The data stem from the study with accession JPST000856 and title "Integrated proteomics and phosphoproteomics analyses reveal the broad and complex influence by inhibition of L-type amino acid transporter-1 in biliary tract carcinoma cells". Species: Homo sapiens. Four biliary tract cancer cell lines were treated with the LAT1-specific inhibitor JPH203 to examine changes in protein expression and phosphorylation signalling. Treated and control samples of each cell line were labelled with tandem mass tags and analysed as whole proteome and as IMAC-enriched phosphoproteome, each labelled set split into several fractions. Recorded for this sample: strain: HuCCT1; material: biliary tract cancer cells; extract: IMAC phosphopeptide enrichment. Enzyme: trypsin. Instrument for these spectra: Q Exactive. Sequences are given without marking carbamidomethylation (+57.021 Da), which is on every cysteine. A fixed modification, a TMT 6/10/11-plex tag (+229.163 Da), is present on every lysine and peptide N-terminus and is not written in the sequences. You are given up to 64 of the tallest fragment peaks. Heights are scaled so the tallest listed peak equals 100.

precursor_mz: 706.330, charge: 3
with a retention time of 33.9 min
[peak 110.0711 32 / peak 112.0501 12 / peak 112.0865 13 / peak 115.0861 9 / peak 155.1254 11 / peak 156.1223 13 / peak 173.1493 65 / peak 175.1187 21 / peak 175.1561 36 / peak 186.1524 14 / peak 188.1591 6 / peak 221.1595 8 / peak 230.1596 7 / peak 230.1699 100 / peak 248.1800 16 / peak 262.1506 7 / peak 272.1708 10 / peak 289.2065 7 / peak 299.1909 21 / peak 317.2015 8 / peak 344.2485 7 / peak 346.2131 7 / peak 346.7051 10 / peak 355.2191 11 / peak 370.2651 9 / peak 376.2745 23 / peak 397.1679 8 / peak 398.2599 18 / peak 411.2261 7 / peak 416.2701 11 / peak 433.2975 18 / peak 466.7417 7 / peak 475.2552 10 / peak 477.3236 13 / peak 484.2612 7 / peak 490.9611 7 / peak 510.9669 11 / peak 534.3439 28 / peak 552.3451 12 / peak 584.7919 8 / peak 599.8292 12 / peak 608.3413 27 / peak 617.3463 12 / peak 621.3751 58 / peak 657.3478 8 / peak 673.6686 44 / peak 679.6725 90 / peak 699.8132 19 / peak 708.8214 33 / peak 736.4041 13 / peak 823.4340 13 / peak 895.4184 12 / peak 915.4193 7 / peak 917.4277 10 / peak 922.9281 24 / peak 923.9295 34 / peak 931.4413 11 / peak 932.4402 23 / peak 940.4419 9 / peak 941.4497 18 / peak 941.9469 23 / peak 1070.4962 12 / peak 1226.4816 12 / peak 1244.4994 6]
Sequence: S(+79.97)VHREESCSDSGTK (prob. 0.95)
Chemical formula: C76[13C]8H140N23[15N]2O34PS; Calculated mass: 2115.9662 Da; Explained intensity: 36%; Order not fixed by the main ion series: V2-E6, S7-C8
What each peak is:
376.27,y1
477.32,y2
534.34,y3
621.38,y4
736.40,y5
823.43,y6
1070.50,y8
397.17,b1
230.16,y2-H2O++
398.26,b2-H3PO4
346.21,b4-H3PO4++
475.26,b6-H3PO4++
699.81,b10-H3PO4++
673.67,parent-H3PO4+++
110.07,imm. H
112.09,imm. R-NH3
230.17,whole tag